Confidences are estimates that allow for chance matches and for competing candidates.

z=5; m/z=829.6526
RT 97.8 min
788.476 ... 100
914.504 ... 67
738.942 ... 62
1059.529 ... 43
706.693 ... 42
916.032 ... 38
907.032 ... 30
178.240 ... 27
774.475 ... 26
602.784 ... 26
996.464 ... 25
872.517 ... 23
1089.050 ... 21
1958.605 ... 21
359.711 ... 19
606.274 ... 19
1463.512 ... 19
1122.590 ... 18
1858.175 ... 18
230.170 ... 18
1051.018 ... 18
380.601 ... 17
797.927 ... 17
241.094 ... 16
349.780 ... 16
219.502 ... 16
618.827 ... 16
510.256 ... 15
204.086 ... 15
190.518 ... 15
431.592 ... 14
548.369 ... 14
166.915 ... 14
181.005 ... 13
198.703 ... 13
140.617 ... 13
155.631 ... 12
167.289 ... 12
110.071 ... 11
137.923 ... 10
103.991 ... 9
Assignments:
| m/z | ion |
|---|---|
| 110.071 | imm(H) |
| 230.170 | tag ion |
| 706.693 | y19^3 |
| 738.942 | b11^2 |
| 788.476 | b12^2 |
| 872.517 | b14^2 |
| 907.032 | b15-H2O^2 |
| 914.504 | y8 |
| 916.032 | b15^2 |
| 1051.018 | y19-NH3^2 |
| 1059.529 | y19^2 |
| 1122.590 | y10 |
Proposed sequence: RVEIQVPK(tmt)PAEVPASPVPPQTLENSEHAPVSQLQSR
Certainty: tentative
Observed mass: 4143.227 Da

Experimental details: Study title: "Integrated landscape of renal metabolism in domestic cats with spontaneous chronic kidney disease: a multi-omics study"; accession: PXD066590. Source organism: Felis catus. Proteins were cut into peptides with trypsin. Instrument of acquisition: Orbitrap Fusion Lumos.